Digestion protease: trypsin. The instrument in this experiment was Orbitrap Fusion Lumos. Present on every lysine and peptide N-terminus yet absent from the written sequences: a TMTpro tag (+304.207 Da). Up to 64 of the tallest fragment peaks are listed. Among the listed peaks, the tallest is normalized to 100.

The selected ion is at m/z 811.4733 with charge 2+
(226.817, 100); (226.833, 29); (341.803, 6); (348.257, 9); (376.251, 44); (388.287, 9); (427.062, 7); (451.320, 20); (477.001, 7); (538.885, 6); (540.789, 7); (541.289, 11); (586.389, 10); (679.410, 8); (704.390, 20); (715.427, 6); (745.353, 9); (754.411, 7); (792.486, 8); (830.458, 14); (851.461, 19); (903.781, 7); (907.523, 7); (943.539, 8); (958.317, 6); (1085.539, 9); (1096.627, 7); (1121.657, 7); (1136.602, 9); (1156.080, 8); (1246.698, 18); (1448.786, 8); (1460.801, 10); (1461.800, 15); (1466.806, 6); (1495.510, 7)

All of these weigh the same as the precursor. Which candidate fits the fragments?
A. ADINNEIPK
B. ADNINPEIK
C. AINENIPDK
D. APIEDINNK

Selected: D, APIEDINNK. The matched b and y ions number 3 for A, 3 for B, 3 for C and 10 for D.

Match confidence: almost certain
Explained peaks: 376.25 = b1 | 451.32 = y1 | 1246.70 = y8 | 830.46 = b5 | 586.39 = b3 | 348.26 = a1 | 679.41 = y3 | 792.49 = y4 | 943.54 = b6 | 907.52 = y5 | 715.43 = b4